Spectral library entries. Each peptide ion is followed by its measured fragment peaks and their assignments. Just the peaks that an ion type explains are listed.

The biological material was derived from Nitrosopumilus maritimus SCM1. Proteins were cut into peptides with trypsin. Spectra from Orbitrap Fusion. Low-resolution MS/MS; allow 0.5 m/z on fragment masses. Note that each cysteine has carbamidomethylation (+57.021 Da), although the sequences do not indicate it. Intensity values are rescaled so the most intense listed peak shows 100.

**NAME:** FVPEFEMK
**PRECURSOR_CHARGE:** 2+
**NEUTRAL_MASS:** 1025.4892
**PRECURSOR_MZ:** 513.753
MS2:
129.17 | 9 (y(1)-H2O)
147.20 | 9 (y(1))
219.25 | 87 (a(2))
247.21 | 19 (b(2))
260.23 | 3 (y(2)-H2O)
278.21 | 16 (y(2))
389.29 | 4 (y(3)-H2O)
390.77 | 69 (y(6)^2+)
407.25 | 5 (y(3))
554.35 | 24 (y(4))
555.34 | 7 (y(4) isotope)
665.37 | 3 (y(5)-H2O)
683.43 | 20 (y(5))
684.41 | 6 (y(5) isotope)
762.40 | 3 (y(6)-H2O)
780.46 | 100 (y(6))
781.44 | 46 (y(6) isotope)
Chance of being right: 99%

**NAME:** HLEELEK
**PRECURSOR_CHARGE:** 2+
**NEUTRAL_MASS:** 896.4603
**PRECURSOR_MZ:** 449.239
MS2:
129.11 | 81 (y(1)-H2O)
147.13 | 90 (y(1))
223.18 | 90 (a(2))
251.21 | 100 (b(2))
258.18 | 43 (y(2)-H2O)
276.19 | 33 (y(2))
362.22 | 32 (b(3)-H2O)
380.28 | 30 (b(3))
381.24 | 6 (b(3) isotope)
389.32 | 25 (y(3))
390.30 | 7 (y(3) isotope)
440.31 | 12 (precursor-H2O^2+)
481.25 | 8 (a(4))
491.23 | 8 (b(4)-H2O)
500.33 | 7 (y(4)-H2O)
501.25 | 11 (y(4)-NH3)
509.29 | 89 (b(4))
510.29 | 26 (b(4) isotope)
518.29 | 17 (y(4))
622.41 | 58 (b(5))
623.37 | 23 (b(5) isotope)
629.38 | 18 (y(5)-H2O)
647.36 | 59 (y(5))
648.37 | 20 (y(5) isotope)
723.42 | 8 (a(6))
751.42 | 39 (b(6))
752.40 | 14 (b(6) isotope)
760.47 | 75 (y(6))
761.46 | 34 (y(6) isotope)
Chance of being right: 99%

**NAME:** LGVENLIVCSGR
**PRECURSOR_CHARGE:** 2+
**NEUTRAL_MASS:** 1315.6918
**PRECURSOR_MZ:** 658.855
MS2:
157.12 | 5 (y(1)-H2O)
171.14 | 6 (b(2))
232.24 | 3 (y(2))
270.20 | 14 (b(3))
319.22 | 9 (y(3))
371.35 | 4 (a(4))
381.29 | 3 (b(4)-H2O)
399.27 | 9 (b(4))
462.20 | 2 (y(4)-NH3)
479.28 | 34 (y(4))
480.18 | 10 (y(4) isotope)
485.38 | 3 (a(5))
496.32 | 17 (b(5)-NH3)
497.31 | 4 (b(5)-NH3 isotope)
513.30 | 7 (b(5))
524.44 | 2 (y(9)^2+)
578.33 | 78 (y(5))
579.30 | 17 (y(5) isotope)
609.35 | 16 (b(6)-NH3)
610.27 | 3 (b(6)-NH3 isotope)
626.39 | 15 (b(6))
627.39 | 4 (b(6) isotope)
691.42 | 100 (y(6))
692.39 | 30 (y(6) isotope)
722.50 | 4 (b(7)-NH3)
739.45 | 4 (b(7))
804.51 | 32 (y(7))
805.54 | 13 (y(7) isotope)
901.48 | 4 (y(8)-NH3)
918.55 | 45 (y(8))
919.52 | 25 (y(8) isotope)
1030.58 | 5 (y(9)-NH3)
1047.61 | 41 (y(9))
1048.54 | 24 (y(9) isotope)
1203.67 | 11 (y(11))
1204.62 | 5 (y(11) isotope)
Chance of being right: 99%

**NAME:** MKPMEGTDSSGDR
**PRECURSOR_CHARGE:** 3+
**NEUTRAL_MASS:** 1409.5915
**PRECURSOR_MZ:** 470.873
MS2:
158.11 | 7 (y(1)-NH3)
175.15 | 46 (y(1))
260.19 | 25 (b(2))
290.17 | 6 (y(2))
330.24 | 7 (y(3)-NH3)
347.21 | 68 (y(3))
434.24 | 94 (y(4))
435.23 | 16 (y(4) isotope)
503.25 | 5 (y(5)-H2O)
521.24 | 100 (y(5))
522.29 | 24 (y(5) isotope)
567.25 | 16 (y(11)-H2O^2+)
576.26 | 9 (y(11)^2+)
600.24 | 7 (b(5)-NH3)
631.31 | 29 (y(12)-H2O^2+)
636.32 | 73 (y(6))
637.30 | 28 (y(6) isotope)
640.27 | 7 (y(12)^2+)
737.36 | 7 (y(7))
758.40 | 7 (b(7)-NH3)
776.34 | 15 (y(8)-H2O)
794.34 | 25 (y(8))
795.46 | 6 (y(8) isotope)
890.38 | 6 (b(8))
905.39 | 25 (y(9)-H2O)
906.43 | 13 (y(9)-H2O isotope)
923.39 | 21 (y(9))
924.43 | 9 (y(9) isotope)
1054.46 | 12 (y(10))
1055.45 | 8 (y(10) isotope)
Chance of being right: 99%

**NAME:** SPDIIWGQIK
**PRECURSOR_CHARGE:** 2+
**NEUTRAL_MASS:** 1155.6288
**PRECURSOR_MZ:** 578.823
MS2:
129.08 | 14 (y(1)-H2O)
147.10 | 21 (y(1))
157.10 | 34 (a(2))
185.07 | 15 (b(2))
260.18 | 14 (y(2))
300.15 | 81 (b(3))
385.24 | 39 (a(4))
413.22 | 35 (b(4))
414.29 | 10 (b(4) isotope)
445.31 | 41 (y(4))
446.37 | 12 (y(4) isotope)
498.34 | 10 (a(5))
535.31 | 21 (y(9)^2+)
631.39 | 71 (y(5))
632.37 | 33 (y(5) isotope)
744.47 | 100 (y(6))
745.48 | 36 (y(6) isotope)
857.54 | 24 (y(7))
879.53 | 50 (b(8)-H2O)
880.55 | 23 (b(8)-H2O isotope)
972.63 | 45 (y(8))
973.64 | 26 (y(8) isotope)
Chance of being right: 99%

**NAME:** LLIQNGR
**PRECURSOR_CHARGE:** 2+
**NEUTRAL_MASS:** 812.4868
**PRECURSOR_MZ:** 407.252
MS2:
175.15 | 7 (y(1))
199.21 | 65 (a(2))
215.13 | 4 (y(2)-NH3)
227.21 | 26 (b(2))
329.19 | 6 (y(3)-NH3)
346.22 | 19 (y(3))
456.28 | 6 (y(4)-H2O)
457.28 | 12 (y(4)-NH3)
474.30 | 50 (y(4))
475.26 | 9 (y(4) isotope)
570.33 | 4 (y(5)-NH3)
587.39 | 100 (y(5))
588.35 | 25 (y(5) isotope)
700.43 | 23 (y(6))
701.48 | 9 (y(6) isotope)
Chance of being right: 99%